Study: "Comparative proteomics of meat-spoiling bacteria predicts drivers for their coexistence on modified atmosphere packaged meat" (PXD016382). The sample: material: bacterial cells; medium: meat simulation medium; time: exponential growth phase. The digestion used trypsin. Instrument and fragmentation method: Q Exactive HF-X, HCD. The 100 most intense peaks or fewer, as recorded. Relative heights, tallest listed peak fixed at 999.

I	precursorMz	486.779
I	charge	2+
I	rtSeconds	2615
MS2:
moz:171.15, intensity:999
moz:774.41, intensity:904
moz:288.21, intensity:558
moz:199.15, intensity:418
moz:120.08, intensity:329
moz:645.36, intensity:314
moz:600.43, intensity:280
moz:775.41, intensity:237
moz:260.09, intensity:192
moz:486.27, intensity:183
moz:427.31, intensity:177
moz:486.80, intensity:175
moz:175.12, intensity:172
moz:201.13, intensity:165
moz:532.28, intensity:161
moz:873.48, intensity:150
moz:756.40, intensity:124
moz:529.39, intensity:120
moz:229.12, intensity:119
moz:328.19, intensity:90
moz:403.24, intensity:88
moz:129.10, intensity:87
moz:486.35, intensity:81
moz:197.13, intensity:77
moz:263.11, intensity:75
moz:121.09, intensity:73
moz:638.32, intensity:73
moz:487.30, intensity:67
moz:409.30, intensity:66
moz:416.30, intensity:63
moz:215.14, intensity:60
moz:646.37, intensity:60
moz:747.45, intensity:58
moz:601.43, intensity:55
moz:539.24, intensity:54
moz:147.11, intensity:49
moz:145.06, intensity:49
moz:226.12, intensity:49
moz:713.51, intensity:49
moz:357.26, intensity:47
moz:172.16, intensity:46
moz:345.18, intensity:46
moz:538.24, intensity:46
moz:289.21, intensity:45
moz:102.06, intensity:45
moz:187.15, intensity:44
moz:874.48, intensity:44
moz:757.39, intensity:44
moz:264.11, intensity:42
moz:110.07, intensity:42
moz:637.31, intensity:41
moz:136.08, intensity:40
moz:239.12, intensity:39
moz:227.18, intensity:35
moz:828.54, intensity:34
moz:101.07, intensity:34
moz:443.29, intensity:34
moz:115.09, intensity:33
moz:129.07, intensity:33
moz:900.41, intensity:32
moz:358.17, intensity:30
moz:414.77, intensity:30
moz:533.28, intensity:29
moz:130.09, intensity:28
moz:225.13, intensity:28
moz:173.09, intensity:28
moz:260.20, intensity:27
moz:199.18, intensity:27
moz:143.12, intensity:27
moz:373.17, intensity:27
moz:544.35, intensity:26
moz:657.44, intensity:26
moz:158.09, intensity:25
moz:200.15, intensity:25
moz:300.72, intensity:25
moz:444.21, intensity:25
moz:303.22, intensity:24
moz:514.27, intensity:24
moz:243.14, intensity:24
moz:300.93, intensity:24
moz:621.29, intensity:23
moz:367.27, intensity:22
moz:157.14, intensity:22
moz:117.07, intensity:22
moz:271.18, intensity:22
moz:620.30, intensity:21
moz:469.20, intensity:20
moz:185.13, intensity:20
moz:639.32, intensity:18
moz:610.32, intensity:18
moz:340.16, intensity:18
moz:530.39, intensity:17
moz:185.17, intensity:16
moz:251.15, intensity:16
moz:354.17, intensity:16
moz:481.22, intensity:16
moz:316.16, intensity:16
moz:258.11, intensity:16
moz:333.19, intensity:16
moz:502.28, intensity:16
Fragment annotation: 171.15: a2; 774.41: y6; 288.21: y2; 199.15: b2; 645.36: y5; 775.41: y6 isotope; 175.12: y1; 201.13: internal VE-CO; 532.28: y4; 873.48: y7; 756.40: y6-H2O; 229.12: internal VE; 328.19: b3; 403.24: y3; 215.14: internal EI-CO; 646.37: y5 isotope; 172.16: a2 isotope; 289.21: y2 isotope; 102.06: immonium E; 874.48: y7 isotope; 358.17: internal IED; 533.28: y4 isotope; 225.13: internal EI-H2O; 158.09: y1-NH3; 200.15: b2 isotope; 514.27: y4-H2O; 243.14: internal EI; 271.18: y2-NH3
Candidates, best first:
1. VVEIEDLR [near certain, 99%]
Modified residues: none; Monoisotopic mass: 971.5288 Da; Cleavages seen: 7 of 7; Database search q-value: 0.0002; Organism: Carnobacterium maltaromaticum